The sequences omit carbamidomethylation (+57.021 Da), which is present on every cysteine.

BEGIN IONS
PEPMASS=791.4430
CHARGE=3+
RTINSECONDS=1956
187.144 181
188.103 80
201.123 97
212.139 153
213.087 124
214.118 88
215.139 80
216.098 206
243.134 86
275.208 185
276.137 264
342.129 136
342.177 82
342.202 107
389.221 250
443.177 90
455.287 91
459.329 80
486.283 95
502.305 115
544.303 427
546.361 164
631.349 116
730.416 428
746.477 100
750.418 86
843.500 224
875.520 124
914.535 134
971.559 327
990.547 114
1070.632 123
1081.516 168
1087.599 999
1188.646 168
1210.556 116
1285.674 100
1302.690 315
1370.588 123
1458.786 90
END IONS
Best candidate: M[Oxidation]KLIEVIAGVNTPDETVSAIKK
Certainty: 99%
Close rivals: none found
PTMs: oxidation on M1; Chemical formula: C104H182N26O34S; Share of listed intensity explained: 90%; Backbone bonds with an ion: 17 of 21; Neutral mass: 2371.307 Da; Stretches of unproven order: M1-K2, T16-V17, A19-I20
Labelled peaks: y10 1087.599 | b6 730.416 | y10++ 544.303 | b9 971.559 | y12 1302.690 | b2 276.137 | b3 389.221 | b7 843.500 | internal-NT 216.098 | y2 275.208 | y11 1188.646 | y5 546.361 | b2-CH4SO 212.139 | internal-PDE 342.129 | b8 914.535 | internal-PD 213.087 | y8 875.520 | b10 1070.632 | b5 631.349 | b4 502.305 | y9 990.547 | internal-IEV 342.202 | y12-NH3 1285.674 | y7 746.477 | internal-TV 201.123 | b9++ 486.283 | internal-LIEV 455.287 | y14 1458.786 | internal-TPDE 443.177 | internal-VN 214.118 | internal-IE 243.134 | internal-AGVN 342.177 | internal-IE-CO 215.139 | y4 459.329 | internal-NT-CO 188.103

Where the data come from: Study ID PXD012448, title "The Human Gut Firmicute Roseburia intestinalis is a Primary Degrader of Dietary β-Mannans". The material is from Roseburia intestinalis L1-82. Recorded for this sample: strain: L1-82; genome: PRJNA30005; medium: YCFA with 0.5% glucose; time: mid-exponential phase. The protease here was trypsin. Run on Q Exactive, fragmented with HCD.